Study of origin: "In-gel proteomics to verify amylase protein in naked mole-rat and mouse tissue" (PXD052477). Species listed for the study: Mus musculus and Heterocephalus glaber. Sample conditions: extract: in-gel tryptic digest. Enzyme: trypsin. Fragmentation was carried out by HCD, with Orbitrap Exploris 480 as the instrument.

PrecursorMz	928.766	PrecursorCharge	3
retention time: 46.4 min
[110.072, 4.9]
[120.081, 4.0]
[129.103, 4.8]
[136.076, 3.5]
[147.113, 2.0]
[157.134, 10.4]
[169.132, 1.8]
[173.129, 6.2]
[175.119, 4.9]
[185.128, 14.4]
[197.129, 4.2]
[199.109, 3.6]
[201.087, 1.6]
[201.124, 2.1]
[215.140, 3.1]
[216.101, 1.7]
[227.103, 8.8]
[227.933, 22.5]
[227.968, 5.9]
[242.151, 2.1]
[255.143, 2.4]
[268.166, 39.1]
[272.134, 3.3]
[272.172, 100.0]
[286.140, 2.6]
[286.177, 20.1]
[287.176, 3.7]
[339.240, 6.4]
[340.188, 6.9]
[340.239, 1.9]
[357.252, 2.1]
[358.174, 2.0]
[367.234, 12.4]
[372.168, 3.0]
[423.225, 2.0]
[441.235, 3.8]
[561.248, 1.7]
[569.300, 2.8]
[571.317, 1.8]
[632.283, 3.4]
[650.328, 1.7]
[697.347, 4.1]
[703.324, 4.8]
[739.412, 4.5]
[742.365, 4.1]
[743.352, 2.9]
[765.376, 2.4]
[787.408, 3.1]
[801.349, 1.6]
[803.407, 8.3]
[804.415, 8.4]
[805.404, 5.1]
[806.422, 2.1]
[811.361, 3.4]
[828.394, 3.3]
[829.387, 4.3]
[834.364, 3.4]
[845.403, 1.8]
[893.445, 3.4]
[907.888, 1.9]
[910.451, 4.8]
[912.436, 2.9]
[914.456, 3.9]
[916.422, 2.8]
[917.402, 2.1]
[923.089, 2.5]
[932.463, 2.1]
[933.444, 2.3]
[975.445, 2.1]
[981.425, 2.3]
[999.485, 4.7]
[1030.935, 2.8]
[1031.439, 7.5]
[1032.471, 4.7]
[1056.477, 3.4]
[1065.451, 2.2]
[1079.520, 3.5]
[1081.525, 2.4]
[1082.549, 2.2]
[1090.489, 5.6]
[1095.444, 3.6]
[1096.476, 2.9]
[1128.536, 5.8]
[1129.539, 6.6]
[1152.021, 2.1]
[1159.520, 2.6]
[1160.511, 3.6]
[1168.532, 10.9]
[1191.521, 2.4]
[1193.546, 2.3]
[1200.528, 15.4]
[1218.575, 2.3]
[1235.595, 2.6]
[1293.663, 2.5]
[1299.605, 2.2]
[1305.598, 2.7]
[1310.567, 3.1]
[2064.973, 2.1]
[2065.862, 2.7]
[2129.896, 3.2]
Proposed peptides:
1. ALTVPELTQQMFDSKNM[+15.9949]MAAC[+71.0371]DPR (confidence 70%)
Measured neutral mass: 2783.276 Da
Peak labels:
120.08  imm(F)
157.13  a2+
169.13  VP-CO internal
173.13  TV-CO internal
175.12  y1+
185.13  b2+
197.13  VP internal
199.11  PE-CO internal
201.12  TV internal
215.14  LT internal
227.10  PE internal
255.14  y2-NH3+
268.17  b3-H2O+
272.17  y2+
286.18  b3+
340.19  PEL internal
358.17  TQQ internal
367.23  b4-H2O+
441.24  PELT internal
561.25  y4+
632.28  y5+
703.32  y6+
834.36  y7+
893.45  b16-H2O++
917.40  y8-CH4SO+
923.09  precursor-NH3+++
1030.94  y17++
1031.44  y9-CH4SO+
1032.47  b18-H2O++
1095.44  y9+
1152.02  y19++
1168.53  y20-CH4SO++
1191.52  y20-H2O++
1200.53  y20++
1305.60  b23++
1310.57  y11+
2064.97  b18-NH3+